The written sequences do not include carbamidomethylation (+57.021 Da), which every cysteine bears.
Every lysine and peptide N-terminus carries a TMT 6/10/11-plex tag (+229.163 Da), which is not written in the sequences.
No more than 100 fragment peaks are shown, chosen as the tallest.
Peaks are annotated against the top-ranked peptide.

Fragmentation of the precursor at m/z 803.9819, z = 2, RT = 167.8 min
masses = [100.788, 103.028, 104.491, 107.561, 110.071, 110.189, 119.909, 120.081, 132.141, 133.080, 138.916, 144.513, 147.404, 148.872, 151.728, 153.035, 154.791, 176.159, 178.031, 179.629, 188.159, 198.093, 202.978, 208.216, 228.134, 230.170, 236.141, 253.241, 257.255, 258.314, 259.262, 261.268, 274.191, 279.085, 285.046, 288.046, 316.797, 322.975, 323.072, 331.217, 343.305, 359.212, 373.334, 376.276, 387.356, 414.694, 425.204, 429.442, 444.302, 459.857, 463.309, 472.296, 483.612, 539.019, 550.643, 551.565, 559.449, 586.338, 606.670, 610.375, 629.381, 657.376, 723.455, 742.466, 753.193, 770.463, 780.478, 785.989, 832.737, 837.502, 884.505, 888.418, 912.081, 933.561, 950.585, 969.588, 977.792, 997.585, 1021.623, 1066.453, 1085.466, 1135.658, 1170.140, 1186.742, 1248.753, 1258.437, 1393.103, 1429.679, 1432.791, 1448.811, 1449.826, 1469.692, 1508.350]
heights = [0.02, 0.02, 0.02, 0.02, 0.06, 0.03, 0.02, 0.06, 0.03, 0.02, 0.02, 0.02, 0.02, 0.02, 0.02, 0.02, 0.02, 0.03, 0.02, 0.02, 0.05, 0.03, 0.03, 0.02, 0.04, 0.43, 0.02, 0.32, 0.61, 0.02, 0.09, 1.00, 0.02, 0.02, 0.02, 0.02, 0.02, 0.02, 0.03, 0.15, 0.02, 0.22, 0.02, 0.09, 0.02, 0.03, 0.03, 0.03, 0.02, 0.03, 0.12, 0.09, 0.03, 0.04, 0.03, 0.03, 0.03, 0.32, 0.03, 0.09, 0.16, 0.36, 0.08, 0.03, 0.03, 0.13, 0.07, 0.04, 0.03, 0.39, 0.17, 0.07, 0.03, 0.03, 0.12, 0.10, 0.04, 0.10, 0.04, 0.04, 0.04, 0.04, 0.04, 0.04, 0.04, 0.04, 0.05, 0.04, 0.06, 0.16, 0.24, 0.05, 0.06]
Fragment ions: 120.081 immonium F, 228.134 int IGG, 230.170 whole tag, 331.217 a1, 359.212 b1, 376.276 y1, 444.302 a2, 463.309 y2, 472.296 b2, 586.338 b3, 610.375 y3, 629.381 a4, 657.376 b4, 723.455 y4, 742.466 a5, 770.463 b5, 780.478 y5, 837.502 y6, 884.505 b7, 933.561 y7-NH3, 950.585 y7, 969.588 a8, 997.585 b8, 1021.623 y8, 1135.658 y9, 1248.753 y10
Matches:
#1 ELNAIGGLFSK: 0.99
Calculated monoisotopic mass: 1605.9496 Da | Backbone bonds with an ion: 10 of 10 | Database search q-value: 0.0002 | Neutral mass: 1605.949 Da

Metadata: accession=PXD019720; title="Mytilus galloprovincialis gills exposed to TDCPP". organism=Mytilus galloprovincialis. Sample details: run type: fraction series; material: gills; mixed conditions: control, solvent control (acetone) and TDCPP 10 µg/L at 7 and 28 days; extract: high pH reversed-phase peptide fraction; fraction: fraction 7. Protease: trypsin. The peptides were measured on LTQ Orbitrap Elite.